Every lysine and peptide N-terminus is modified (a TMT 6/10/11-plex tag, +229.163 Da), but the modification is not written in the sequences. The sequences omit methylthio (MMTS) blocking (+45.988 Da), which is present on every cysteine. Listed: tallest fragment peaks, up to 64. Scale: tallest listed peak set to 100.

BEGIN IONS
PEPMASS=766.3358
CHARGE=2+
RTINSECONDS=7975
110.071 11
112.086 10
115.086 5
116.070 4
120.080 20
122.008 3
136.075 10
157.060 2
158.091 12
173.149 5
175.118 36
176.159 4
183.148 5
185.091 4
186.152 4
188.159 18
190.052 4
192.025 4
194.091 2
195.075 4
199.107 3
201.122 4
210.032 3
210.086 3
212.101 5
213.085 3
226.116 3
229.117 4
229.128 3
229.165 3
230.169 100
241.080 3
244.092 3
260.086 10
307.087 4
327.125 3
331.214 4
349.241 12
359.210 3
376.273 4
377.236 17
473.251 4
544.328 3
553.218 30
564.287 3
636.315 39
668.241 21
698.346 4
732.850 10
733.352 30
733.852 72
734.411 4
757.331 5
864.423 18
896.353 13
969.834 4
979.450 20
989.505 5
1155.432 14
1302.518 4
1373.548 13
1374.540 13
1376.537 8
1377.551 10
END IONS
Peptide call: FSGDLDDQTCR
Confidence in the match: 99%
Alternatives: none
Modified residues: only the fixed ones; Chemical formula: C59[13C]4H99N16[15N]O23S2; Calculated monoisotopic mass: 1530.6646 Da; Precursor error: -4.9 ppm; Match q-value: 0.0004
Labelled peaks: imm(R-NH3) at 112.086; imm(F) at 120.080; y(1)-NH3+ at 158.091; y(1)+ at 175.118; cleaved tag at 230.169; int SGD at 260.086; y(2)-NH3+ at 307.087; a(1)+ at 349.241; b(1)+ at 377.236; y(4)+ at 553.218; b(4)+ at 636.315; y(5)+ at 668.241; parent-H2O++ at 757.331; b(6)+ at 864.423; y(7)+ at 896.353; b(7)+ at 979.450; y(10)+ at 1155.432

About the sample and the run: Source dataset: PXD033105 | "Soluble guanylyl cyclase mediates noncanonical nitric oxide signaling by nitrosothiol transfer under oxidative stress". Organisms in this study: Mus musculus and Rattus norvegicus. Proteins were proteolysed with trypsin. The spectra were recorded on Q Exactive HF.